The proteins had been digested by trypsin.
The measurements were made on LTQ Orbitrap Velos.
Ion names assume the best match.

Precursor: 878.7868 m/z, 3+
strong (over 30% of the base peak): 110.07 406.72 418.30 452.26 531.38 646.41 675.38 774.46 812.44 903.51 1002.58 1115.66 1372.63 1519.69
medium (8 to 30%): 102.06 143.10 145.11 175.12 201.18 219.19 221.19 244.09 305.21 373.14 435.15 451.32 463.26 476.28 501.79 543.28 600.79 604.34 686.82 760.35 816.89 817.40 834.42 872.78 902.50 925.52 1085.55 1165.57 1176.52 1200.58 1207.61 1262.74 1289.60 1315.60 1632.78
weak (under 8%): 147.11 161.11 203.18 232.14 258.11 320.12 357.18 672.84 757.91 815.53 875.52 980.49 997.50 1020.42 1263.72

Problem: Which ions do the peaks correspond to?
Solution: 175.12 (y_1) | 476.28 (y_4) | 604.34 (y_5) | 675.38 (y_6) | 812.44 (y_7) | 406.72 (y_7 2+) | 925.52 (y_8) | 463.26 (y_8 2+) | 1085.55 (y_9) | 543.28 (y_9 2+) | 1200.58 (y_10) | 600.79 (y_10 2+) | 1315.60 (y_11) | 1372.63 (y_12) | 686.82 (y_12 2+) | 1519.69 (y_13) | 760.35 (y_13 2+) | 1632.78 (y_14) | 816.89 (y_14 2+) | 418.30 (b_1) | 531.38 (b_2) | 646.41 (b_3) | 774.46 (b_4) | 903.51 (b_5) | 1002.58 (b_6) | 1115.66 (b_7) | 1262.74 (b_8) | 980.49 (b_14 2+) | 1165.57 (b_18-NH3 2+) | 875.52 (a_5) | 872.78 (precursor-H2O 3+) | 244.09 (DQ internal) | 258.11 (QE internal) | 320.12 (FGD internal) | 357.18 (LDQ internal) | 373.14 (DQE internal) | 435.15 (FGDD internal) | 102.06 (imm E) | 110.07 (imm H) | 305.21 (tag ion)

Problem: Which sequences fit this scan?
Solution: (+304.21)-LLDQEVLFGDDC(+57.02)LHAQSTIR [99%]

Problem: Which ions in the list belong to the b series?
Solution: b1, b2, b3, b4, b5, b6, b7, b8 and b14.

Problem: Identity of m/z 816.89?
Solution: The ion y_14 2+ gives the peak at m/z 816.89; it corresponds to the last 14 residues (LFGDDCLHAQSTIR), charge 2+.